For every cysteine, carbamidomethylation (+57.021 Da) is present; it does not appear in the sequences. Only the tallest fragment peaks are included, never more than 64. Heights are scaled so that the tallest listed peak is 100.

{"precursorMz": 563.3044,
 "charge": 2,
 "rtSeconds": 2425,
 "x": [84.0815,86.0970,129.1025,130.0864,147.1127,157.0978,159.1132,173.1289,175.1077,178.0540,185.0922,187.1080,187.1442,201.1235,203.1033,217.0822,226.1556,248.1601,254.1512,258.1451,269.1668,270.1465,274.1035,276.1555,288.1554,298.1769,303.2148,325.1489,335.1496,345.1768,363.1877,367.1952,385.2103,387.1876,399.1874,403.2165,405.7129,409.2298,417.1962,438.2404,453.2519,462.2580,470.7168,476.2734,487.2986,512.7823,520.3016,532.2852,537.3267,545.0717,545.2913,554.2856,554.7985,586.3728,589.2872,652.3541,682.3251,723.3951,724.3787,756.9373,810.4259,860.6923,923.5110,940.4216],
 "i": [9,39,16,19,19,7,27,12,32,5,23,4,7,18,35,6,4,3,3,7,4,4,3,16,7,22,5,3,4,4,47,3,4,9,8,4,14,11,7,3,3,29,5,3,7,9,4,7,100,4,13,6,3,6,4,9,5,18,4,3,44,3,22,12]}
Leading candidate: TTLSADPHRK
Est. probability: 99%
Runners-up: none in contention
Modified residues: none | Chemical formula: C47H80N16O16 | Mass error: +0.4 ppm | Bonds covered: 8 of 9 | Neutral mass: 1124.594 Da | Order taken from the database: P7-H8
Fragment assignments:
y4	537.3267
y7	810.4259
immonium L/I	86.0970
b2	203.1033
a2	175.1077
y8^2+	462.2580
b2-H2O	185.0922
y8	923.5110
b3-H2O	298.1769
y1	147.1127
y1-NH3	130.0864
int. LS	201.1235
y6	723.3951
y1-H2O	129.1025
y7^2+	405.7129
int. LS-CO	173.1289
int. LSAD	387.1876
y9^2+	512.7823
immonium K-NH3	84.0815
y5	652.3541
y2	303.2148
b4	403.2165
b4-H2O	385.2103
y4-NH3	520.3016
b6	589.2872
y8-H2O^2+	453.2519
int. SAD	274.1035
parent-NH3^2+	554.7985

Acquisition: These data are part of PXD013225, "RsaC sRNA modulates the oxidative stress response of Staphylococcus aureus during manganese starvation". Taxonomy: Staphylococcus aureus. The sample: material: cytoplasmic proteins; method: label-free nanoLC-MS/MS. Proteolytic enzyme: trypsin.